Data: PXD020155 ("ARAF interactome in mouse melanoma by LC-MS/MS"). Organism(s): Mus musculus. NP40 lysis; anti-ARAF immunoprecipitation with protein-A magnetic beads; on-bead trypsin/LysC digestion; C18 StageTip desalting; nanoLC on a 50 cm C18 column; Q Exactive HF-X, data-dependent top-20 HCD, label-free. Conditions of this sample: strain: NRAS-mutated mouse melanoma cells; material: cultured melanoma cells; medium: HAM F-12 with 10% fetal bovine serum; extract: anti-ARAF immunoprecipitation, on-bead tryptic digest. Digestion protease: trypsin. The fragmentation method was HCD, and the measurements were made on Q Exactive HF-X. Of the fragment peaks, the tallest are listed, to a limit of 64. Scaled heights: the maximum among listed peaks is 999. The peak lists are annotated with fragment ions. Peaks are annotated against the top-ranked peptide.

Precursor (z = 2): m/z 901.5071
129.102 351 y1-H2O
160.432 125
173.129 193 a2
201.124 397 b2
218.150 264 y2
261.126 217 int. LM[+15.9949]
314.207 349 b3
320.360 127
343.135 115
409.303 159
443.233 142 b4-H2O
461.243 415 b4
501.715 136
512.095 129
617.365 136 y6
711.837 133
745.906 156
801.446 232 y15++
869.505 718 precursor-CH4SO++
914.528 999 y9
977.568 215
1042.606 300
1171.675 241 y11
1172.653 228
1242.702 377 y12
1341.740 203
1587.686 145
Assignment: TVLM[+15.9949]VAEKPSLAQSIAK [near certain]
Calculated mass: 1801.0019 Da; Explained intensity: 70%; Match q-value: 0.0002; Source protein: DNA topoisomerase 3-beta-1 (Top3b, Q9Z321); Position in protein: 3-19; Organism: Mus musculus